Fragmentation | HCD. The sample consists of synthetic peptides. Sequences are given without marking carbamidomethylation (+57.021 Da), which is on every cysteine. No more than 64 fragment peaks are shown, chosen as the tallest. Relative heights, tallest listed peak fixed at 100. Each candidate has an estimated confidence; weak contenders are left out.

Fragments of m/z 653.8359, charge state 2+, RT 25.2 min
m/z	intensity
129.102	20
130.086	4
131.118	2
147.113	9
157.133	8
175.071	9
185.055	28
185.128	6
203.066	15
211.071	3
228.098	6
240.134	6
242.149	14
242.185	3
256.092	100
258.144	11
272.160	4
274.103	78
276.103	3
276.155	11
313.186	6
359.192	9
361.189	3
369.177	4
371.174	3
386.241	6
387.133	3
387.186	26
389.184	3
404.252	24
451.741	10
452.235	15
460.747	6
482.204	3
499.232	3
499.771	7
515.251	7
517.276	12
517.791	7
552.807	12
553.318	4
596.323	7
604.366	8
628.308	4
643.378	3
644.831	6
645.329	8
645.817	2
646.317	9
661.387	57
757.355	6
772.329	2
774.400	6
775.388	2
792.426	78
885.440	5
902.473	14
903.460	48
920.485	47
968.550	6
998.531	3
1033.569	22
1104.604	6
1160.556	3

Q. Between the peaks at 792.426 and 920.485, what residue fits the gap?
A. The gap equals 128.059 and corresponds to glutamine (Q), which has a residue mass of 128.059.

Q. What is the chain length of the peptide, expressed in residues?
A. A total of 12 residues.

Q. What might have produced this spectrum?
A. DSALQMGSIKEK, probability 0.99

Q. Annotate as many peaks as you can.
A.
y1	147.113
y2	276.155
y3	404.252
y5	604.366
y6	661.387
y7	792.426
y8	920.485
y8 2+	460.747
y9	1033.569
y10	1104.604
y10 2+	552.807
y11 2+	596.323
b2	203.066
b3	274.103
b4	387.186
b11	1160.556
y1-H2O	129.102
y1-NH3	130.086
y2-H2O	258.144
y3-H2O	386.241
y6-H2O	643.378
y8-H2O	902.473
y8-NH3	903.460
y8-H2O 2+	451.741
y8-NH3 2+	452.235
b2-H2O	185.055
b3-H2O	256.092
b4-H2O	369.177
b8-H2O	772.329
a2	175.071
a4	359.192
prec-H2O 2+	644.831
prec-NH3 2+	645.329
int AL-CO	157.133
int AL	185.128
int LQ	242.149
int IK	242.185
int SAL	272.160
int MGS	276.103
int ALQ	313.186
int MGSI	389.184

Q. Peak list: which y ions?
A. y1, y2, y3, y5, y6, y7, y8, y9, y10 and y11.